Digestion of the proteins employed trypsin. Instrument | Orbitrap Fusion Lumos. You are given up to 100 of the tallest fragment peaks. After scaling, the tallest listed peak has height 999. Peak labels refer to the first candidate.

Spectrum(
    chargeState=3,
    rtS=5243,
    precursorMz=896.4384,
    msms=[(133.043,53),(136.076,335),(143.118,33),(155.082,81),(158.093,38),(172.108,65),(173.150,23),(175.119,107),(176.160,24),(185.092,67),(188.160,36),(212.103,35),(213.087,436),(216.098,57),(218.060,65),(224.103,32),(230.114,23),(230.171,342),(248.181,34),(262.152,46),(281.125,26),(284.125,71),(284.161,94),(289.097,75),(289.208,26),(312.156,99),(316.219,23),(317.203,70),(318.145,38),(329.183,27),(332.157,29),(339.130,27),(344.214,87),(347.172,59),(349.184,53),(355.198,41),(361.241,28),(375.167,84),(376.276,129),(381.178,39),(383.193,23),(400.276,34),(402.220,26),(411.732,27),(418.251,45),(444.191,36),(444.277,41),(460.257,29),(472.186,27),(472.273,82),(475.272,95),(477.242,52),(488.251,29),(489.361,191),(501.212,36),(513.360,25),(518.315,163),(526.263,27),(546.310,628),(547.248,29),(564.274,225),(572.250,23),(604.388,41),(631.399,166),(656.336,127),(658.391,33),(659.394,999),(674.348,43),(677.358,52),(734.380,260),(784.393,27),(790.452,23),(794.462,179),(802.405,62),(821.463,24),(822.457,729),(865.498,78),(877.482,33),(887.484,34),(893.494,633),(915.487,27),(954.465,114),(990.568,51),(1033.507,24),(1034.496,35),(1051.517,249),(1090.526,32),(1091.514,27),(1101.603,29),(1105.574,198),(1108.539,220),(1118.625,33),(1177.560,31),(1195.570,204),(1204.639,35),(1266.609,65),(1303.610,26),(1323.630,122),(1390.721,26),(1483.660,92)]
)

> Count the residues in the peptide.
It has 25 residues.

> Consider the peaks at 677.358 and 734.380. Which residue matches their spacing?
gap=57.022; residue=glycine (G); residue mass=57.021

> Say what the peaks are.
175.119 -> y1 +R, 262.152 -> y2 +S, 349.184 -> y3 +S, 477.242 -> y4 +Q, 564.274 -> y5 +S, 677.358 -> y6 +I, 734.380 -> y7 +G, 954.465 -> y9 +GY, 1051.517 -> y10 +P, 526.263 -> y10(2+), 1108.539 -> y11 +G, 1195.570 -> y12 +S, 1266.609 -> y13 +A, 1323.630 -> y14 +G, 1483.660 -> y15 +C(cam), 317.203 -> b1 +(tmt)-S, 418.251 -> b2 +T, 475.272 -> b3 +G, 546.310 -> b4 +A, 659.394 -> b5 +L, 822.457 -> b6 +Y, 893.494 -> b7 +A, 1105.574 -> b9 +PD, 1204.639 -> b10 +V, 158.093 -> y1-17, 332.157 -> y3-17, 547.248 -> y5-17, 1033.507 -> y10-18, 1034.496 -> y10-17, 1090.526 -> y11-18, 1091.514 -> y11-17, 1177.560 -> y12-18, 289.208 -> a1, 518.315 -> a4, 631.399 -> a5, 794.462 -> a6, 865.498 -> a7, 155.082 -> GP internal, 185.092 -> PD-28 internal, 212.103 -> GPG internal, 213.087 -> PD internal, 216.098 -> SQ internal, 218.060 -> C(cam)G internal, 230.114 -> TGA internal, 284.125 -> APD internal, 289.097 -> C(cam)GA internal, 312.156 -> PDV internal, 318.145 -> PGY internal, 329.183 -> ISQ internal, 375.167 -> GPGY internal, 383.193 -> APDV internal, 472.186 -> PDVC(cam) internal, 488.251 -> PGYGI internal, 133.043 -> immonium C(cam), 136.076 -> immonium Y, 230.171 -> cleaved tag

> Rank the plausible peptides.
(tmt)-STGALYAPDVC(cam)GASGPGYGISQSSR
Reliability: 0.99